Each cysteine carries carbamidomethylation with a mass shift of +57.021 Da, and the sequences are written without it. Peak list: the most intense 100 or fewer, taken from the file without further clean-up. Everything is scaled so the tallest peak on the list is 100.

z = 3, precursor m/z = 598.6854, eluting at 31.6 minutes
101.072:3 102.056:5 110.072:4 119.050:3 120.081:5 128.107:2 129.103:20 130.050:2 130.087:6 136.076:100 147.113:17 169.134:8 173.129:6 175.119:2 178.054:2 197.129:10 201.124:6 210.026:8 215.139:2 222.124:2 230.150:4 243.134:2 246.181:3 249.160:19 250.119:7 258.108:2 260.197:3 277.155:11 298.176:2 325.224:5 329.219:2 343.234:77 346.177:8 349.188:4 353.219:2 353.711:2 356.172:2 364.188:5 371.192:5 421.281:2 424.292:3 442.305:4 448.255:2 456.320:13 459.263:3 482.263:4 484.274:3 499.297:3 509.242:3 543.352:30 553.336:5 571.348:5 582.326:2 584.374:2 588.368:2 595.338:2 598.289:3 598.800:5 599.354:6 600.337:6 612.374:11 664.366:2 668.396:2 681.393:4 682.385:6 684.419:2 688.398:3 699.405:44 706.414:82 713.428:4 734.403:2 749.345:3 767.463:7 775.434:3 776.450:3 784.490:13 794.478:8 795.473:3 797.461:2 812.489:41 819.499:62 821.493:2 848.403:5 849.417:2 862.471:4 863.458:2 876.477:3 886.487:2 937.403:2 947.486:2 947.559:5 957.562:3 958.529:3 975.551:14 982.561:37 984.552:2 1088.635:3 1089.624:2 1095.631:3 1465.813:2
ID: VTKLEQIYLYSLPVK
Certainty: 0.99
Modifications: none
Calculated monoisotopic mass: 1793.0339 Da
Error: +0.3 ppm
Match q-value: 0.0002
Protein match: Small ribosomal subunit protein uS5 (ACA1_048210, L8GFS4)
Residues: 31-45
Organism: Acanthamoeba castellanii
Measured neutral mass: 1793.034 Da
Residues the ladder does not order: V1-T2
Labelled peaks: 147.113 (y1), 246.181 (y2), 343.234 (y3), 456.320 (y4), 543.352 (y5), 706.414 (y6), 353.711 (y6++), 819.499 (y7), 982.561 (y8), 797.461 (y13++), 201.124 (b2), 329.219 (b3), 442.305 (b4), 571.348 (b5), 699.405 (b6), 812.489 (b7), 975.551 (b8), 1088.635 (b9), 129.103 (y1-H2O), 130.087 (y1-NH3), 325.224 (y3-H2O), 688.398 (y6-H2O), 424.292 (b4-H2O), 553.336 (b5-H2O), 681.393 (b6-H2O), 682.385 (b6-NH3), 794.478 (b7-H2O), 958.529 (b8-NH3), 173.129 (a2), 784.490 (a7), 947.559 (a8), 169.134 (internal-PV-CO), 197.129 (internal-PV), 215.139 (internal-LE-CO), 230.150 (internal-TK), 243.134 (internal-LE), 249.160 (internal-IY-CO), 258.108 (internal-EQ), 277.155 (internal-IY), 298.176 (internal-SLP), 346.177 (internal-LYS-H2O), 364.188 (internal-LYS), 371.192 (internal-LEQ), 484.274 (internal-LEQI), 101.072 (imm. Q), 102.056 (imm. E), 136.076 (imm. Y)

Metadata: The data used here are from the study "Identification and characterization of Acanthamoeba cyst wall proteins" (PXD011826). Origin (species): Acanthamoeba castellanii str. Neff. Recorded for this sample: strain: Neff; material: purified mature cyst walls. The sample was digested using trypsin.